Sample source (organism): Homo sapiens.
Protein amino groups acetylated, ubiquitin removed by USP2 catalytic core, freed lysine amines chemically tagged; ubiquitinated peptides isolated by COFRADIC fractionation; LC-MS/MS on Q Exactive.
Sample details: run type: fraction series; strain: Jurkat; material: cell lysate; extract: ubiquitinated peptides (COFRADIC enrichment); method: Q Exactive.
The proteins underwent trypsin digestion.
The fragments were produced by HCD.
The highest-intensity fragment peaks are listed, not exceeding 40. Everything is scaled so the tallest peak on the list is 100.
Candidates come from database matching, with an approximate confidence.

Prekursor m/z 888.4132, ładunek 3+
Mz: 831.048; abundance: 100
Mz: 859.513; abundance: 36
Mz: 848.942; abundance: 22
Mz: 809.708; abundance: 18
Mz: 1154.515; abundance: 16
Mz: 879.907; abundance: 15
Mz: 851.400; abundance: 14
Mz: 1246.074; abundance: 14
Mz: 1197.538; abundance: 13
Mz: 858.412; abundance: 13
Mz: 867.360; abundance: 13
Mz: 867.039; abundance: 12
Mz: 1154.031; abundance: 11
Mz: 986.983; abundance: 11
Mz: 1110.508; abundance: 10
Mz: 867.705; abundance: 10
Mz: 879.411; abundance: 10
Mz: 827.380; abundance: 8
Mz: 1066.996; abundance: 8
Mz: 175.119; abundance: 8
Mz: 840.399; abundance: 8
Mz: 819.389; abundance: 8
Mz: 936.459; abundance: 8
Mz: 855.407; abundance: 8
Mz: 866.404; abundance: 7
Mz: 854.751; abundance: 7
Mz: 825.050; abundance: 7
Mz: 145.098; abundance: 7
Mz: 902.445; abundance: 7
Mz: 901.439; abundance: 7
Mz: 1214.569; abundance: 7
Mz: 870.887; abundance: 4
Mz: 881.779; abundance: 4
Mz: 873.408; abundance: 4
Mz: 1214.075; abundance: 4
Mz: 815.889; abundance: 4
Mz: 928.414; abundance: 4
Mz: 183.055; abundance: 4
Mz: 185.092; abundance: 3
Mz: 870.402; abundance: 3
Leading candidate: TAPSSSC(+57.02)TAVASAASRPDSTHM(+15.99)VEAR (90%)
PTMs: carbamidomethylation on C7 and oxidation on M22
Formula: C105H175N35O42S2
Precursor mass error: +3.8 ppm
Bond coverage: 10 of 25
Protein's organism: Homo sapiens
Neutral mass: 2662.218 Da
Annotated peaks:
a2	145.098
y1	175.119
y15^2	815.889
y24^3	831.048
y16^2	851.400
y18^2	936.459
y19^2	986.983
y20^2	1066.996
y21^2	1110.508
y22^2	1154.031
y23^2	1197.538
y24-CH4SO^2	1214.075
y24-CH4SO^2 isotope	1214.569
y24^2	1246.074